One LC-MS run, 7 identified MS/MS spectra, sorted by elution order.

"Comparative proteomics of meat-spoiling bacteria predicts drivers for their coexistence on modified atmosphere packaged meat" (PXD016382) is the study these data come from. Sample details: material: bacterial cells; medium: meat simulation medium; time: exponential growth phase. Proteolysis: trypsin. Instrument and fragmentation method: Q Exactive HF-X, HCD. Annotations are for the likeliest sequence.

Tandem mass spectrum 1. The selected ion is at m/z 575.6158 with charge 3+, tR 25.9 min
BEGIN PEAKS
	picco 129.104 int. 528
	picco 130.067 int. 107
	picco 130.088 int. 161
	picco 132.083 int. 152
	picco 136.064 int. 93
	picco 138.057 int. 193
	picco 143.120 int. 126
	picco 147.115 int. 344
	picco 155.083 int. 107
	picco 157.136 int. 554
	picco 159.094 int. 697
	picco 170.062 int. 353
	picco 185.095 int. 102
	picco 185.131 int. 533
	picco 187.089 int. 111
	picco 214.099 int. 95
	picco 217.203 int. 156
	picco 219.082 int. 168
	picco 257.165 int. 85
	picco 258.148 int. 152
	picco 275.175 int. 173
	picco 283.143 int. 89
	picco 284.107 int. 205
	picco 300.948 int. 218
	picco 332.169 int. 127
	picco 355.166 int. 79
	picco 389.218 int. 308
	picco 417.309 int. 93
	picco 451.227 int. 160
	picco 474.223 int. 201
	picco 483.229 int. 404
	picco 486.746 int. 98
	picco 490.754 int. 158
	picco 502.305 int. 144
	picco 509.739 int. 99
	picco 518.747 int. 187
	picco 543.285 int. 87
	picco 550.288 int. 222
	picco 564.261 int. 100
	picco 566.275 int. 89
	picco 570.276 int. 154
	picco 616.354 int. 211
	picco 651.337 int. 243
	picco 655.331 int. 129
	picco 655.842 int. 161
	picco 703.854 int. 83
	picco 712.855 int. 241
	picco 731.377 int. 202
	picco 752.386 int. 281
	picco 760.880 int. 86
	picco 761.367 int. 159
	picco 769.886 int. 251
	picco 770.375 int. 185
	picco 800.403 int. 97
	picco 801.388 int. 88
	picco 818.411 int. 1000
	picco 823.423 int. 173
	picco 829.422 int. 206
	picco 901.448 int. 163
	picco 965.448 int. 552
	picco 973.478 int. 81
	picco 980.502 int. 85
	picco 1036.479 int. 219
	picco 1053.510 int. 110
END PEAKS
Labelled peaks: {"129.104": "y1-H2O", "130.088": "y1-NH3", "147.115": "y1", "159.094": "imm(W)", "257.165": "int GKA", "284.107": "b2-NH3", "518.747": "y10-NH3²⁺", "550.288": "y5", "651.337": "y6", "703.854": "y14-H2O²⁺", "712.855": "y14²⁺", "752.386": "y7", "761.367": "y15-NH3²⁺", "823.423": "y8", "1036.479": "y10-NH3", "1053.510": "y10"}
Sequence: WNN[Deamidated]GKATEATTTQSSK
Confidence: probable
Formula: C71H113N21O29
Theoretical neutral mass: 1723.8013 Da
Bond coverage: 7 of 15

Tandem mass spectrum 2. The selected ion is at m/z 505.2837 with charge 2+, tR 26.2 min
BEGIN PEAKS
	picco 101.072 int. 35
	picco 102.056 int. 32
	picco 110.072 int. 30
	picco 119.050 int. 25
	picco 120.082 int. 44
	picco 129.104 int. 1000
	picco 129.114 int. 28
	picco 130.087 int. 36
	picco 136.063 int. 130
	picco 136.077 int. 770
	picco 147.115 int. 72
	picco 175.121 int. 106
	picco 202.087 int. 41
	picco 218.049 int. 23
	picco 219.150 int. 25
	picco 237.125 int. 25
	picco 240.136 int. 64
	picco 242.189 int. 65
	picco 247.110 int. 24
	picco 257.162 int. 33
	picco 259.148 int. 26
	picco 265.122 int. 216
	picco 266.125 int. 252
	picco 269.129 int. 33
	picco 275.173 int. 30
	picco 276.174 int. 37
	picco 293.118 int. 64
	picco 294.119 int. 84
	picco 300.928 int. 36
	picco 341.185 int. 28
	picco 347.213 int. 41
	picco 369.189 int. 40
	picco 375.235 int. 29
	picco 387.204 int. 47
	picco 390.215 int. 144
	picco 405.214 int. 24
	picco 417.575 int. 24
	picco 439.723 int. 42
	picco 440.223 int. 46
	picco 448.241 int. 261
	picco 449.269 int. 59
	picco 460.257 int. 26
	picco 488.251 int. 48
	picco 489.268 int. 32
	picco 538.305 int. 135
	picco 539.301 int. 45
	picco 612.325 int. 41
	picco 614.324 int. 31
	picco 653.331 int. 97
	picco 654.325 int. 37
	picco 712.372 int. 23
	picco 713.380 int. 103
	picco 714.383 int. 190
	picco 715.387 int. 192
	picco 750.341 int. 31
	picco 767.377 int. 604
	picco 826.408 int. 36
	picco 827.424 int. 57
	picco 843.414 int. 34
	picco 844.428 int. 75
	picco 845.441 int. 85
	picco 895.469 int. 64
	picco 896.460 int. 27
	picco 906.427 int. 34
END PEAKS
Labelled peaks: {"129.114": "imm(R)", "136.077": "imm(Y)", "175.121": "y1", "242.189": "b2", "257.162": "y2-NH3", "375.235": "y3", "439.723": "y7-NH3²⁺", "440.223": "y7-NH3²⁺ iso1", "448.241": "y7²⁺", "538.305": "y4", "653.331": "y5", "767.377": "y6", "895.469": "y7"}
Sequence: IKNDYTVR isolated at M+1
Confidence: secure
Formula: C44H73N13O14
Theoretical neutral mass: 1007.5400 Da
Bond coverage: 6 of 7

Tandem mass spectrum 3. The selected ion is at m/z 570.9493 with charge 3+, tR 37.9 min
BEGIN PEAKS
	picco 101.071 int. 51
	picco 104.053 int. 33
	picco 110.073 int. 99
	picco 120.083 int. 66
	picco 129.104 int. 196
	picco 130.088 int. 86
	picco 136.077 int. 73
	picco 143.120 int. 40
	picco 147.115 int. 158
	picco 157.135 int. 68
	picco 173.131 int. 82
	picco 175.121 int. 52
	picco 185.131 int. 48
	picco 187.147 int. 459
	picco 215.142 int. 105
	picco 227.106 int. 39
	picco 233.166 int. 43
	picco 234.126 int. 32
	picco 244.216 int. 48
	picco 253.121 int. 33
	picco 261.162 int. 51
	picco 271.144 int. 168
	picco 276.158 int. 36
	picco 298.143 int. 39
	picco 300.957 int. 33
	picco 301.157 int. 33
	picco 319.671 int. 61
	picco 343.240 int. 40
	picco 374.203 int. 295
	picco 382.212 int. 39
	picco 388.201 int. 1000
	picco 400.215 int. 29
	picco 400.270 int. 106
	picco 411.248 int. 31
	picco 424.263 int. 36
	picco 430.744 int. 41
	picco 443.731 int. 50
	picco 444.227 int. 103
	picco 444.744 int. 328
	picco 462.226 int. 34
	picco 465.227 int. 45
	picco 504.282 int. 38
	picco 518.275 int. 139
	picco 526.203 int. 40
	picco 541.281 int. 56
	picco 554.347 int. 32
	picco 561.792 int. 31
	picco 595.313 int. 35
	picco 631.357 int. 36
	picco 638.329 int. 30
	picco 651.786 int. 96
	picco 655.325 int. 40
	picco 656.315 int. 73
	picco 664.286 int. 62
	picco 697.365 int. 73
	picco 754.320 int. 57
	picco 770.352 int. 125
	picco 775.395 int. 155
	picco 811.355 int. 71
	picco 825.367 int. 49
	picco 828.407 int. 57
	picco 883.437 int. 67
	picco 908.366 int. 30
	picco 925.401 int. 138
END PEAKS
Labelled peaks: {"104.053": "imm(M)", "110.073": "imm(H)", "175.121": "y1", "301.157": "b3", "382.212": "b4-H2O", "400.215": "b4", "411.248": "y3", "655.325": "y5", "656.315": "y11²⁺", "697.365": "b7", "770.352": "y6", "811.355": "b8-NH3", "828.407": "b8", "883.437": "y7"}
Sequence: GDKVPEAMIDEDVHR
Confidence: probable
Formula: C71H115N21O26S
Theoretical neutral mass: 1709.8043 Da
Bond coverage: 8 of 14

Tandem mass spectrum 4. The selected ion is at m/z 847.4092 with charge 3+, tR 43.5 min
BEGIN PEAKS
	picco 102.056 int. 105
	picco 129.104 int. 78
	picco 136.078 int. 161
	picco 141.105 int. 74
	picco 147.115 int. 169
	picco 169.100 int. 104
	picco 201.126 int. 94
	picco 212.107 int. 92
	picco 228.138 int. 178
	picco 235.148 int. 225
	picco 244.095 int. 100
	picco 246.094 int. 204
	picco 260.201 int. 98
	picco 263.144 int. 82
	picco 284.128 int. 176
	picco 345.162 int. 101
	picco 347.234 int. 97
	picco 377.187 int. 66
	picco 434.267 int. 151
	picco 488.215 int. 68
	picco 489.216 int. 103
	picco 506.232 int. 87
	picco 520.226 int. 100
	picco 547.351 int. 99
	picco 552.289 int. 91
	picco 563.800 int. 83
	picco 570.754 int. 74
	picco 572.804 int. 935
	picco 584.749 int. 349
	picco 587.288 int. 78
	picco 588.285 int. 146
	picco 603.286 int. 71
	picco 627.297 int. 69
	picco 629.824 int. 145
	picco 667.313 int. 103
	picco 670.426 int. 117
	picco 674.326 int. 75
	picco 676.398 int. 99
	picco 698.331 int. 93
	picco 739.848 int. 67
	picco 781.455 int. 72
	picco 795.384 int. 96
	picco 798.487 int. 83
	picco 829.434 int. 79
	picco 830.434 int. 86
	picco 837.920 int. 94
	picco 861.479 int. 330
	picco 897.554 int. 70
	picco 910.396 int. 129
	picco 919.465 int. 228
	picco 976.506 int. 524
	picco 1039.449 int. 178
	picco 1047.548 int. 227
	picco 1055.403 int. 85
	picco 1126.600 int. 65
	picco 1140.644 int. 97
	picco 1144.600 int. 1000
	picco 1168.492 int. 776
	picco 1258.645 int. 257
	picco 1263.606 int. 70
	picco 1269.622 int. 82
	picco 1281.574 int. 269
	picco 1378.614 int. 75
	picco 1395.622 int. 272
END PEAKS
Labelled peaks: {"102.056": "imm(E)", "129.104": "y1-H2O", "141.105": "int PA-CO", "147.115": "y1", "169.100": "int PA", "201.126": "b2", "212.107": "int NP", "228.138": "int IN", "244.095": "int DQ", "260.201": "y2", "284.128": "int PAD", "347.234": "y3", "434.267": "y4", "520.226": "b9²⁺", "547.351": "y5", "552.289": "b5", "563.800": "y11-H2O²⁺", "572.804": "y11²⁺", "584.749": "b10²⁺", "629.824": "y12²⁺", "667.313": "b6", "676.398": "y6", "861.479": "y8", "910.396": "b8", "976.506": "y9", "1039.449": "b9", "1047.548": "y10", "1126.600": "y11-H2O", "1144.600": "y11", "1168.492": "b10", "1258.645": "y12", "1281.574": "b11", "1395.622": "b12"}
Sequence: LSDVHDQDEEINPADGQELSSIK isolated at M+1
Confidence: secure
Formula: C105H167N29O44
Theoretical neutral mass: 2538.1722 Da
Bond coverage: 17 of 22

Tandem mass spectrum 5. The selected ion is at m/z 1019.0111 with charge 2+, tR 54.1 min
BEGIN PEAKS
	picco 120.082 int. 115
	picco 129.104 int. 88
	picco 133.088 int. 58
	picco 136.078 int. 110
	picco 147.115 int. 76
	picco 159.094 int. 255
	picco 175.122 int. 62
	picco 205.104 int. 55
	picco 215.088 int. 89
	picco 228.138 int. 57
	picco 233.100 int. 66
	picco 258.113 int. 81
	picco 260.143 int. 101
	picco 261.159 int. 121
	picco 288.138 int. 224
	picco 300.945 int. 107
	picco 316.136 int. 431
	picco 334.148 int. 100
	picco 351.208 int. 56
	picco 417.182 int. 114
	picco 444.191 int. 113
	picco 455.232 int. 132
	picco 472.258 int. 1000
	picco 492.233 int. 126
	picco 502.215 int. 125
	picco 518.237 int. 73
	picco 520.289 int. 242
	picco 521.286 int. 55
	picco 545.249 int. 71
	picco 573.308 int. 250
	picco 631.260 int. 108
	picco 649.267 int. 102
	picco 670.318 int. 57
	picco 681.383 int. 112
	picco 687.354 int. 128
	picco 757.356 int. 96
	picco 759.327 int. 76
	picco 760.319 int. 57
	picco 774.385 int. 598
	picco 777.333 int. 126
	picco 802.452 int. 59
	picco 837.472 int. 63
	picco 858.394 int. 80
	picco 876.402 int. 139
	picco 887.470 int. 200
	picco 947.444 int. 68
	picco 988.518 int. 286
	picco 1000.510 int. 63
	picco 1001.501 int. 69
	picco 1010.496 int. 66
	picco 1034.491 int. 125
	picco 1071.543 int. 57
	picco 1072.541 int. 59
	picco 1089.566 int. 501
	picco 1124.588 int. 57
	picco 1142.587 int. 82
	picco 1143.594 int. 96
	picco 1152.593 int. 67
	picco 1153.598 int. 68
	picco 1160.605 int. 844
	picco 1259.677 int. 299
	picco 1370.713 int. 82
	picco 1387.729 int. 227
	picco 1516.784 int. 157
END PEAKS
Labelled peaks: {"129.104": "y1-H2O", "147.115": "y1", "159.094": "imm(W)", "205.104": "a2", "215.088": "b2-H2O", "228.138": "int QV", "233.100": "b2", "258.113": "int EQ", "260.143": "int TW-CO", "261.159": "y2", "288.138": "int TW", "316.136": "b3-H2O", "334.148": "b3", "417.182": "int TWE", "444.191": "int WEQ", "455.232": "y4-NH3", "472.258": "y4", "502.215": "b4-H2O", "573.308": "y5", "631.260": "b5-H2O", "649.267": "b5", "670.318": "y6-NH3", "687.354": "y6", "757.356": "y7-NH3", "759.327": "b6-H2O", "774.385": "y7", "777.333": "b6", "858.394": "b7-H2O", "876.402": "b7", "887.470": "y8", "947.444": "b8", "988.518": "y9", "1072.541": "y10-NH3", "1089.566": "y10", "1142.587": "y11-H2O", "1143.594": "y11-H2O iso1", "1160.605": "y11", "1259.677": "y12", "1370.713": "y13-NH3", "1387.729": "y13", "1516.784": "y14"}
Sequence: MTTWEQVATTISNTPNNK isolated at M+1
Confidence: secure
Formula: C86H138N24O31S
Theoretical neutral mass: 2034.9681 Da
Bond coverage: 15 of 17

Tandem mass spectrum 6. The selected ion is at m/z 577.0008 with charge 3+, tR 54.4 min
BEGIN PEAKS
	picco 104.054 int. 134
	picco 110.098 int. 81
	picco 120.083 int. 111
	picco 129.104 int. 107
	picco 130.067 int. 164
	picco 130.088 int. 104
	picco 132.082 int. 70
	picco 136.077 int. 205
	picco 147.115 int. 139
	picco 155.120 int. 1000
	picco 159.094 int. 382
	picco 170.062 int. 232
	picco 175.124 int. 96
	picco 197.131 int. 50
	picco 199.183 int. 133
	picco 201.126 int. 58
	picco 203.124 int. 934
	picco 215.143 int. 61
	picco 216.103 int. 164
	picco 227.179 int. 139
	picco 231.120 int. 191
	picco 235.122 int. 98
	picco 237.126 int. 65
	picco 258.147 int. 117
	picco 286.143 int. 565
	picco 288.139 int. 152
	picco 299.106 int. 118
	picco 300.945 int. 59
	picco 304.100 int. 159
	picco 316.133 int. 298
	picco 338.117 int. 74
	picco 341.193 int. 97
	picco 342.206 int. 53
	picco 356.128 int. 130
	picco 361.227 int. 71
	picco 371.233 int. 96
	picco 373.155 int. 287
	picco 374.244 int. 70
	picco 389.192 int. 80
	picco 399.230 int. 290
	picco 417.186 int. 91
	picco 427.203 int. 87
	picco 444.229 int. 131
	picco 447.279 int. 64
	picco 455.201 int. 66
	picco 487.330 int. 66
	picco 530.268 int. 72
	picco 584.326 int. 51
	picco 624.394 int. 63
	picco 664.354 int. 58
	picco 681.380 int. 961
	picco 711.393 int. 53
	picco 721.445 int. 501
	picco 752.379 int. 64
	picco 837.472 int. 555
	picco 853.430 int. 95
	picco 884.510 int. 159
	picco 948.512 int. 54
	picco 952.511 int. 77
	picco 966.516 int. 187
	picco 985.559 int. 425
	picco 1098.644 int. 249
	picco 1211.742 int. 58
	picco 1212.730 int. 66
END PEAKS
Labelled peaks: {"104.054": "imm(M)", "129.104": "y1-H2O", "130.088": "y1-NH3", "136.077": "imm(Y)", "147.115": "y1", "203.124": "a2", "231.120": "b2", "258.147": "y2-NH3", "286.143": "int GDL", "288.139": "b3", "304.100": "int MGD", "342.206": "int DLL", "361.227": "y6²⁺", "374.244": "y3", "399.230": "int GDLL", "417.186": "int MGDL", "447.279": "int PHLV", "487.330": "y4", "624.394": "y5", "721.445": "y6", "884.510": "y7", "985.559": "y8", "1098.644": "y9"}
Sequence: VMGDLLITYPHLVQK isolated at M+2
Confidence: secure
Formula: C80H131N19O21S
Theoretical neutral mass: 1725.9488 Da
Bond coverage: 10 of 14

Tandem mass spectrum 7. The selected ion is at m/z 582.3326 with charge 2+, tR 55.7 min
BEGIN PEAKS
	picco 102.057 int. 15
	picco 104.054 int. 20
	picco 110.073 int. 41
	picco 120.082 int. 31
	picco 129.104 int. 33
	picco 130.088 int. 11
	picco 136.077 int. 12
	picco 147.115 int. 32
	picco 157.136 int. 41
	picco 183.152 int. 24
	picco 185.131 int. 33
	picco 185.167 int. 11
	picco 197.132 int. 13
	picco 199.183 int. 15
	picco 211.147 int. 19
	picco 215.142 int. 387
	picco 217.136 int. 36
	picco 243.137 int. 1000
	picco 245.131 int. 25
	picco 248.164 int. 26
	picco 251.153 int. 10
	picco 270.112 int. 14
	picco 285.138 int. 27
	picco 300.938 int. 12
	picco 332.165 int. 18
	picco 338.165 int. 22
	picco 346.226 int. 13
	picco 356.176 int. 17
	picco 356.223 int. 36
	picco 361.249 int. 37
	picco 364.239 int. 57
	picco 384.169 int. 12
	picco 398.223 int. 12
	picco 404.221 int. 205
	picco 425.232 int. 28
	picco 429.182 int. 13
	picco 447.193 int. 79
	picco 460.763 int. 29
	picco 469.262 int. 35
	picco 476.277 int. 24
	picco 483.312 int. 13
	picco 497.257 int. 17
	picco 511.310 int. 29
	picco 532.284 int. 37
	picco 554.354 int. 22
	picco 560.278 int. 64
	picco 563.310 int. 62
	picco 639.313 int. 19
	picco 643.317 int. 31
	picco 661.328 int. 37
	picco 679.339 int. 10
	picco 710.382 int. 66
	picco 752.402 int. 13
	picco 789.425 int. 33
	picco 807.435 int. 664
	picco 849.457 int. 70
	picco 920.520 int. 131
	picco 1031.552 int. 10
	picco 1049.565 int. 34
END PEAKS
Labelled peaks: {"102.057": "imm(E)", "120.082": "imm(F)", "129.104": "y1-H2O", "130.088": "y1-NH3", "147.115": "y1", "183.152": "int IP-CO", "211.147": "int IP", "215.142": "a2", "217.136": "int PF-CO", "243.137": "b2", "245.131": "int PF", "248.164": "y2", "332.165": "int PFS", "356.223": "b3", "361.249": "y3", "404.221": "y7²⁺", "447.193": "int PFSD", "460.763": "y8²⁺", "476.277": "y4", "560.278": "int PFSDL", "563.310": "y5", "661.328": "int PFSDLT", "710.382": "y6", "789.425": "y7-H2O", "807.435": "y7", "920.520": "y8", "1031.552": "y9-H2O", "1049.565": "y9"}
Sequence: IEIPFSDLTK isolated at M+1
Confidence: secure
Formula: C54H87N11O17
Theoretical neutral mass: 1161.6281 Da
Bond coverage: 9 of 9